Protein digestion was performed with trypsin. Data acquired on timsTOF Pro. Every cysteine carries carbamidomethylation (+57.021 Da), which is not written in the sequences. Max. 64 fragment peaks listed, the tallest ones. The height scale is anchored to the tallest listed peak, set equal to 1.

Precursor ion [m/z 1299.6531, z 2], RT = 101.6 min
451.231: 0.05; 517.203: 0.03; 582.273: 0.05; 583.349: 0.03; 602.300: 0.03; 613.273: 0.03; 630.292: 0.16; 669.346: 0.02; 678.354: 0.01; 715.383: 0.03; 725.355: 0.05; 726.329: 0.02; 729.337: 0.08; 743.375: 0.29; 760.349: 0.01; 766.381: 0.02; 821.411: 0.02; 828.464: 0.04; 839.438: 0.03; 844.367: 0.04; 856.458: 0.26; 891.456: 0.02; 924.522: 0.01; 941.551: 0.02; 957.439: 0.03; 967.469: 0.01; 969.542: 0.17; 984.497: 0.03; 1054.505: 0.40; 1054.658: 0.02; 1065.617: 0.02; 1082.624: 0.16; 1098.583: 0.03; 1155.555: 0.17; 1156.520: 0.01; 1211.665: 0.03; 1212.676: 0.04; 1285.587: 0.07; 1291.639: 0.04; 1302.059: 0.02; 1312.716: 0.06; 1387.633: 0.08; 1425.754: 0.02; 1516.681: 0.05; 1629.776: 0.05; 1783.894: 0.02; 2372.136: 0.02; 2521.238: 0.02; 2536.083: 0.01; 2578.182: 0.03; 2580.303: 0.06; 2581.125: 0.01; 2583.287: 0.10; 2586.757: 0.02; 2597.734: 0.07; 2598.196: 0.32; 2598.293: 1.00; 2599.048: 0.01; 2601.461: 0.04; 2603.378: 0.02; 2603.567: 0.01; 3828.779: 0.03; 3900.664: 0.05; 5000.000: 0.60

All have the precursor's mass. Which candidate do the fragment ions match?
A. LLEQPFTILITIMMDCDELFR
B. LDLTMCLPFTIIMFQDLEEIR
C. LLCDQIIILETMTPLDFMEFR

C, namely LLCDQIIILETMTPLDFMEFR.

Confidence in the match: 99%
Fragment matches:
  451.231 y3
  517.203 internal-LCDQ
  582.273 y4
  602.300 a5
  613.273 b5-NH3
  630.292 b5
  715.383 a6
  725.355 b6-H2O
  729.337 y5
  743.375 b6
  828.464 a7
  839.438 b7-NH3
  844.367 y6
  856.458 b7
  941.551 a8
  957.439 y7
  969.542 b8
  1054.505 y8
  1065.617 b9-NH3
  1082.624 b9
  1155.555 y9
  1211.665 b10
  1312.716 b11
  1387.633 y11
  1425.754 b12-H2O
  1516.681 y12
  1629.776 y13
  2372.136 y19
  2598.293 prec